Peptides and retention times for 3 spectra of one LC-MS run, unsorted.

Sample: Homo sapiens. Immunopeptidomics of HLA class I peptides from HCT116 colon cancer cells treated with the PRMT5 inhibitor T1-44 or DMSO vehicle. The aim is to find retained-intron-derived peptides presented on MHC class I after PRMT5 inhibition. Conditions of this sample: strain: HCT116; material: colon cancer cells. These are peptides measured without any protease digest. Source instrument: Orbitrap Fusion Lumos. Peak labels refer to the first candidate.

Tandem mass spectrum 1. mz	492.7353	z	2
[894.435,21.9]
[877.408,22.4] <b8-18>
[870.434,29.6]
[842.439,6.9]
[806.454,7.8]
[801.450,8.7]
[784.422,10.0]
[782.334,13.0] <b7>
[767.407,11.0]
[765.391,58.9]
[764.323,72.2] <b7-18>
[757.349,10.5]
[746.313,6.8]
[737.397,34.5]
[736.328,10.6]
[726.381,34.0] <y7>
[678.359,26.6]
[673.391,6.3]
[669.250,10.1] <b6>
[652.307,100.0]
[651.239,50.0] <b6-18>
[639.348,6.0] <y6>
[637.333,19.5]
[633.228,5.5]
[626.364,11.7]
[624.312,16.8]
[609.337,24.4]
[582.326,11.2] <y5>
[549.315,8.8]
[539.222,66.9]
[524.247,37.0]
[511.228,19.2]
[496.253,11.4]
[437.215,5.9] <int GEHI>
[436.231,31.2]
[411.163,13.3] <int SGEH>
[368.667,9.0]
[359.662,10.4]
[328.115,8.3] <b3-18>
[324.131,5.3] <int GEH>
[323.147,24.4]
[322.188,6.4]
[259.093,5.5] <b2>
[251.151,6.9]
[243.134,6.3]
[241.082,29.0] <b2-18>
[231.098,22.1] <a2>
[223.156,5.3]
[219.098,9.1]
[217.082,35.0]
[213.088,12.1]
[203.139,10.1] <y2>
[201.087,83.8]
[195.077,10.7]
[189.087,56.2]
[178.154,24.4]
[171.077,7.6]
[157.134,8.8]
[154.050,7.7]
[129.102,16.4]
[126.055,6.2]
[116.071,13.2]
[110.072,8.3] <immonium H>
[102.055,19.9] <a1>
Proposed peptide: EESGEHIIA (confident, 99%)
Probable co-eluting peptide: SENAHIIEA (2+), giving 217.082: b2, 219.098: y2, 539.222: b5, 652.307: b6, 765.391: b7, 767.407: y7, 894.435: b8
Retention time: 37.9 min

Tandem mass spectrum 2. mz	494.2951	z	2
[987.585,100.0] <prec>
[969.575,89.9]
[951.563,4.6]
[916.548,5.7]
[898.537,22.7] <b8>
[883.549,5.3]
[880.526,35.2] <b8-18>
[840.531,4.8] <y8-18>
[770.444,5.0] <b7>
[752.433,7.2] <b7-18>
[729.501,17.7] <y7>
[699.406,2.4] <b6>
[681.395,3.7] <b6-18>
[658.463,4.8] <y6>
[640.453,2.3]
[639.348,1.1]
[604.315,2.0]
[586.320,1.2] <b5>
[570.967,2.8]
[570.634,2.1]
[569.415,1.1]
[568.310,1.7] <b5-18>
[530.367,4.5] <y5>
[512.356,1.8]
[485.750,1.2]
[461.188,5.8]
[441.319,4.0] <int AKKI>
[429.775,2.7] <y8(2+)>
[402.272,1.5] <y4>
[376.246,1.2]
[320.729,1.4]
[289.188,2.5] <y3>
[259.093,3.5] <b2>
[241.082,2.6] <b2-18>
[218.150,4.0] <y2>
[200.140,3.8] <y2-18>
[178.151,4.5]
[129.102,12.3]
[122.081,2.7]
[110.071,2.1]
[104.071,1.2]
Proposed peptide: EEAKKIAKA (confident, 99%)
Retention time: 21.1 min

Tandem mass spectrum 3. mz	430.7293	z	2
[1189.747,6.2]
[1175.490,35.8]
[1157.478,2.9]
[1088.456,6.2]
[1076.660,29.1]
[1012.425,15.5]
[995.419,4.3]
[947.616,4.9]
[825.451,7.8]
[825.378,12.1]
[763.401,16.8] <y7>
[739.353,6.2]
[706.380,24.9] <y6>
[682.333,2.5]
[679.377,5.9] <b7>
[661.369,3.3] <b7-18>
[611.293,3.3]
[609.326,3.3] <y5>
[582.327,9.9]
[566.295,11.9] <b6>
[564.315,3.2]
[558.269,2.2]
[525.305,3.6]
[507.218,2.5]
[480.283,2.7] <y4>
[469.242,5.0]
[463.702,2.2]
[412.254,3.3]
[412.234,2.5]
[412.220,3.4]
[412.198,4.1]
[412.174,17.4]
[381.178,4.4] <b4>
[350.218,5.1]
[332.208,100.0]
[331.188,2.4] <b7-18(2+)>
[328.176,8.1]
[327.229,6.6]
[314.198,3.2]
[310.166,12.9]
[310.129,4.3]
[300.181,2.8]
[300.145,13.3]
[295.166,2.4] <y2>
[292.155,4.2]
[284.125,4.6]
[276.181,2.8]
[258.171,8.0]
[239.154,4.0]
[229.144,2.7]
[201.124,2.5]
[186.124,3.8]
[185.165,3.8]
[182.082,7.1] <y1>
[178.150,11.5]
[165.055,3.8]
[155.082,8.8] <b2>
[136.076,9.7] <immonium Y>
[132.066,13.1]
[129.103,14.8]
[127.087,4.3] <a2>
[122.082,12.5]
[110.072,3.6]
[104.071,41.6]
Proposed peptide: PGPEGKLY (confident, 99%)
Retention time: 39.2 min